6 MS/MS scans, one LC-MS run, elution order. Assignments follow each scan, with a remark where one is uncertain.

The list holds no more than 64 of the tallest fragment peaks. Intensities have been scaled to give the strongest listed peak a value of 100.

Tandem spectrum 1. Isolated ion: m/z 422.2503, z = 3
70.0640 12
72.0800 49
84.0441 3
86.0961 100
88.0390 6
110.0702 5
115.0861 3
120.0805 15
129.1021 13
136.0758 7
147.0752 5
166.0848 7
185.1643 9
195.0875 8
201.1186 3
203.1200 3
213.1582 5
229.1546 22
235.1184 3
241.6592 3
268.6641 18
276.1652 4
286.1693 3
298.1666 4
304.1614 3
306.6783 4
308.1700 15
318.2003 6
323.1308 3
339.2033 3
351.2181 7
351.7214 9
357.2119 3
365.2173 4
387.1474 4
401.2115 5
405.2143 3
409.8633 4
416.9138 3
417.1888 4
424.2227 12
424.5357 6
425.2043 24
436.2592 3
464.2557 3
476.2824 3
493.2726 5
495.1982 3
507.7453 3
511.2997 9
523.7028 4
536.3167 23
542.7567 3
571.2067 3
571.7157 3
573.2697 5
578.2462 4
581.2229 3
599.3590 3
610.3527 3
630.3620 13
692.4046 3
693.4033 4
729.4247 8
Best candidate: FKLPSGVIGHPI - 0.30
Peak assignments: 70.0640 [imm. P], 72.0800 [imm. V], 86.0961 [imm. L/I], 110.0702 [imm. H], 120.0805 [imm. F], 185.1643 [internal-VI-CO], 195.0875 [internal-GH], 213.1582 [internal-VI], 229.1546 [y2], 235.1184 [internal-HP], 268.6641 [y5 2+], 276.1652 [b2], 306.6783 [b6-H2O 2+], 308.1700 [internal-IGH], 318.2003 [y6 2+], 357.2119 [internal-SGVI], 365.2173 [b7 2+], 536.3167 [y5], 630.3620 [b6], 692.4046 [y7], 729.4247 [b7]

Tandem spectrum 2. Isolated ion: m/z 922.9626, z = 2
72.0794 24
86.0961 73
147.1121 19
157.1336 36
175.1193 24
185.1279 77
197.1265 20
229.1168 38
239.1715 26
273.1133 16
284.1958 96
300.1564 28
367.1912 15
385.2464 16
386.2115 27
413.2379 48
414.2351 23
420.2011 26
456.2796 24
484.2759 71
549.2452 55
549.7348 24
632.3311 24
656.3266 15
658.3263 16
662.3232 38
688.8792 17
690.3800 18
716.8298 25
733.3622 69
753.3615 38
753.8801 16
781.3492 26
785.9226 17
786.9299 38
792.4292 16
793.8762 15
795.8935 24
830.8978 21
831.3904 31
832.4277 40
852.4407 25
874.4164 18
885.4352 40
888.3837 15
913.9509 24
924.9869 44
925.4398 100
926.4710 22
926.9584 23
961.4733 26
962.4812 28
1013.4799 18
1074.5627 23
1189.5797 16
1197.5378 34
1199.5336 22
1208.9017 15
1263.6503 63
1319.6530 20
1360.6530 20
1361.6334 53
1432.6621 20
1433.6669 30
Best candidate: ALVEAN[+0.9840]GDLEVAIENMR - 0.85
Error: +6.5 ppm; Bond coverage: 13 of 16; Protein's organism: Methylotuvimicrobium alcaliphilum; Order not shown by the fragments: A1-L2, N6-G7, N15-M16
Peak assignments: 72.0794 [imm. V], 86.0961 [imm. L/I], 157.1336 [a2], 175.1193 [y1], 185.1279 [b2], 229.1168 [internal-VE], 284.1958 [b3], 300.1564 [internal-VEA], 385.2464 [a4], 413.2379 [b4], 420.2011 [y3], 456.2796 [a5], 484.2759 [b5], 549.2452 [y4], 656.3266 [b7], 662.3232 [y5], 716.8298 [y13 2+], 733.3622 [y6], 781.3492 [y14 2+], 830.8978 [y15 2+], 832.4277 [y7], 913.9509 [precursor-H2O 2+], 961.4733 [y8], 962.4812 [y8 isotope], 1013.4799 [b10], 1074.5627 [y9], 1189.5797 [y10], 1361.6334 [y12], 1432.6621 [y13], 1433.6669 [y13 isotope]

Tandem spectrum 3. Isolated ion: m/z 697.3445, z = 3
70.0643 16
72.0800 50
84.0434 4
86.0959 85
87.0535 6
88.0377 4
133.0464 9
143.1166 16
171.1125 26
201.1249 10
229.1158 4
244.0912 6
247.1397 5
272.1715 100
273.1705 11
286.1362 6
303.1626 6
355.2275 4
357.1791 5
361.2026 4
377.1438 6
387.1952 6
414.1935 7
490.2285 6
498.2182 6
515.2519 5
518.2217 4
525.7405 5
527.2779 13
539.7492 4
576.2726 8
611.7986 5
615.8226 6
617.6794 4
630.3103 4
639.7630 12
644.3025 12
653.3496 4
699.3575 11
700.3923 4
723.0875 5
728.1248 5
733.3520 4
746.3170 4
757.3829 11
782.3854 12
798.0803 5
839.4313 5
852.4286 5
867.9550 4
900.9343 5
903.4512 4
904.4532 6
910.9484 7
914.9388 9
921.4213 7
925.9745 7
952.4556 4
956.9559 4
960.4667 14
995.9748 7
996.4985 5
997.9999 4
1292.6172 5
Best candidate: VADQISDAVLDALLEQDPR, carrying a sodium ion in place of a proton (+21.982 Da) at an undetermined site - 0.90
Protein's organism: Methylotuvimicrobium alcaliphilum
Peak assignments: 70.0643 [imm. P], 72.0800 [imm. V], 84.0434 [imm. E-H2O], 86.0959 [imm. L/I], 88.0377 [imm. D], 143.1166 [a2], 171.1125 [b2], 229.1158 [internal-LD], 244.0912 [internal-DQ], 272.1715 [y2], 286.1362 [b3], 387.1952 [y3], 414.1935 [b4], 498.2182 [y4-NH3], 515.2519 [y4], 527.2779 [b5], 644.3025 [y5], 757.3829 [y6], 782.3854 [y14 2+], 921.4213 [b9], 960.4667 [y17 2+], 995.9748 [y18 2+]

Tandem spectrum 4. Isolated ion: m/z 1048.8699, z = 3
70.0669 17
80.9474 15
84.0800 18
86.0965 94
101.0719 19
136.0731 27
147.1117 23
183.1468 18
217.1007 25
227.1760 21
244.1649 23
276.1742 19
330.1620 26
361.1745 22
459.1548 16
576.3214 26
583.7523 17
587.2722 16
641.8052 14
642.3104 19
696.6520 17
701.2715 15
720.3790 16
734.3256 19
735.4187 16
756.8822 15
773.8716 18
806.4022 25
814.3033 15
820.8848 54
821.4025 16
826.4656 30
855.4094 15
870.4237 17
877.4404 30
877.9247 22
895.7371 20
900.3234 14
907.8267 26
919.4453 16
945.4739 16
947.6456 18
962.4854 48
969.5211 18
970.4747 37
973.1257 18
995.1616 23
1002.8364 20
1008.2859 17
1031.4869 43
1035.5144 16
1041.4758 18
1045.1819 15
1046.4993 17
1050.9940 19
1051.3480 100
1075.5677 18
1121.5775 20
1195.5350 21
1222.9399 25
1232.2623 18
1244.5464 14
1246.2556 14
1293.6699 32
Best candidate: no peptide assigned

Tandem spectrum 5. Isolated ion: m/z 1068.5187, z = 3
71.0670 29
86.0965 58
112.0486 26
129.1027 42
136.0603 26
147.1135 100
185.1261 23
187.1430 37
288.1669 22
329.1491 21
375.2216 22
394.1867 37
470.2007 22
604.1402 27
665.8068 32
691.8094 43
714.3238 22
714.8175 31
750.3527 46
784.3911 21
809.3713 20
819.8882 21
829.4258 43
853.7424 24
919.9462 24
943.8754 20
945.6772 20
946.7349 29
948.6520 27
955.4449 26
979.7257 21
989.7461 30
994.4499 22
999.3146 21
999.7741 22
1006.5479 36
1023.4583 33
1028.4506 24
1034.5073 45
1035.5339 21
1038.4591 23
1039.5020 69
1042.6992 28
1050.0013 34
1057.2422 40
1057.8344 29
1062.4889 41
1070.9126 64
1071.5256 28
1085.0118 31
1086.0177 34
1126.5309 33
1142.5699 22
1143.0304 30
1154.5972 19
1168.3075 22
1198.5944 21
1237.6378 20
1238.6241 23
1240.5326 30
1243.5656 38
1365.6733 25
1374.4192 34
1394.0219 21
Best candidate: no peptide assigned

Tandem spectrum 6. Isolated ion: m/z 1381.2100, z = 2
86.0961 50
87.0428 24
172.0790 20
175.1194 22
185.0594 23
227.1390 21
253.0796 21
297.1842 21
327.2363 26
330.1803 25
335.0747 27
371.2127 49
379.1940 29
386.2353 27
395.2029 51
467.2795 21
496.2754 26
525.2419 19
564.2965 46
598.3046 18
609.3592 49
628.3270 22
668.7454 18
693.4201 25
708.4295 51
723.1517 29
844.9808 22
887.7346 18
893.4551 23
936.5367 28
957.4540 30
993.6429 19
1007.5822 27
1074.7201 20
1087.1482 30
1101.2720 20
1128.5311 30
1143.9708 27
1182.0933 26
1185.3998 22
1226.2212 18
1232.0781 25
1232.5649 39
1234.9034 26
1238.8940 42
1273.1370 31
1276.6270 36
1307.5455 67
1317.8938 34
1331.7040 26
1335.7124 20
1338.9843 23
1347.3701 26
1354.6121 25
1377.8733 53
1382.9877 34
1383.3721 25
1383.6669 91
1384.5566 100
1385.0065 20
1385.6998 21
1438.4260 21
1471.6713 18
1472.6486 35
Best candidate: N[+0.9840]GILPIVLDAAIVDDLFNELTEGYR - 0.75
Peak assignments: 86.0961 [imm. L/I], 175.1194 [y1], 395.2029 [y3], 496.2754 [b5], 609.3592 [b6], 708.4295 [b7], 936.5367 [b9], 1007.5822 [b10], 1128.5311 [y9], 1182.0933 [y21 2+], 1471.6713 [y12]

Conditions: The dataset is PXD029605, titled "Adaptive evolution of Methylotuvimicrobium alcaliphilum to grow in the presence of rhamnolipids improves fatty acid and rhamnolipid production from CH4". The sample material stems from Methylotuvimicrobium alcaliphilum 20Z. Recorded for this sample: material: cells; medium: Pi medium with methane. Proteolytic enzyme: trypsin. Mass spectrometer: 6550 iFunnel Q-TOF LC/MS.